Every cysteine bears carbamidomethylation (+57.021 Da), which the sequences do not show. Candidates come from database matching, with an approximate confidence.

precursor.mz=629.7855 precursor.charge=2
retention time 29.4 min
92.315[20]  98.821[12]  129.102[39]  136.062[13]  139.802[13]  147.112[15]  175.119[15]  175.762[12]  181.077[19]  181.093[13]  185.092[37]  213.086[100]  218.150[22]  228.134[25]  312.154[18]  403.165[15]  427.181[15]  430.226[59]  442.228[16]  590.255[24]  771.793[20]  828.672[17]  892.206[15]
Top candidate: PDVDLECPDAK
Assignment confidence: 0.99
Next best: -
Precursor mass error: +1.4 ppm
Intensity explained: 62%
Backbone bonds with an ion: 7 of 10
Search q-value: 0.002
Protein: AHNAK nucleoprotein (Ahnak, E9Q616)
Organism: Mus musculus
Ion assignments:
| m/z | ion |
|---|---|
| 147.11 | y1 |
| 218.15 | y2 |
| 430.23 | y4 |
| 590.26 | y5 |
| 213.09 | b2 |
| 312.15 | b3 |
| 427.18 | b4 |
| 129.10 | y1-H2O |
| 185.09 | a2 |
| 403.17 | internal-LEC |

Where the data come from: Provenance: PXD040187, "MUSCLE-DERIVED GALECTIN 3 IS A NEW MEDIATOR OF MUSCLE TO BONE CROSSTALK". Sample: Mus musculus. The study asks whether galectin-3 released by differentiating or mechanically strained muscle cells acts as a myokine that impairs osteoblast differentiation. Proteomics covered secretomes of differentiating C2C12 myoblasts and lysates of MC-3T3 osteoblast progenitors differentiated for 0 or 3 days with or without recombinant galectin-3. Digestion protease: trypsin. Acquired on Q Exactive.